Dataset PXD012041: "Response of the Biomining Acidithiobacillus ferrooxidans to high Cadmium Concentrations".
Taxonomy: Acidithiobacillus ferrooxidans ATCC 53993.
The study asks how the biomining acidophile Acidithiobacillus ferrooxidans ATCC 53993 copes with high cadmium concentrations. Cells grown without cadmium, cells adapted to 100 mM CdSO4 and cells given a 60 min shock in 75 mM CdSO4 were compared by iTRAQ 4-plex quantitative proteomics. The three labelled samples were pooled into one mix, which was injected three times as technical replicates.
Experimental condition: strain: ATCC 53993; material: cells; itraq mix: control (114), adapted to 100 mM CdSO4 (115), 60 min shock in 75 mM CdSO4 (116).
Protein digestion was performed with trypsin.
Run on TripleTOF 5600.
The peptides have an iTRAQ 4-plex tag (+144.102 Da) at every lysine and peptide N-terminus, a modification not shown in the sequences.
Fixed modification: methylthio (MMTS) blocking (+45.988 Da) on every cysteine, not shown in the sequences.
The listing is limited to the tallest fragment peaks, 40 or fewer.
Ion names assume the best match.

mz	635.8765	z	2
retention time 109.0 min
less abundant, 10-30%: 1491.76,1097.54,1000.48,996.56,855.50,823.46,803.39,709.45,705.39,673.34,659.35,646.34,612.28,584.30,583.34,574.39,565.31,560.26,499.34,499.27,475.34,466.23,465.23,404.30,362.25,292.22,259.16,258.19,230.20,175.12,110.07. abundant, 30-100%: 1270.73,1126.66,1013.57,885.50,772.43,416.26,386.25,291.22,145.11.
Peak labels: 175.12 y1 | 416.26 y3 | 659.35 y5 | 772.43 y6 | 885.50 y7 | 1013.57 y8 | 258.19 b1 | 386.25 b2 | 499.34 b3 | 855.50 b6 | 996.56 y8-NH3 | 230.20 a1 | 145.11 tag ion
What it could be: {"LQLLQDLQR": "high"}
Calculated mass: 1269.7527 Da
Error: -11.2 ppm
Share of listed intensity explained: 38%
Bonds covered: 6 of 8
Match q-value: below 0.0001
Measured neutral mass: 1269.738 Da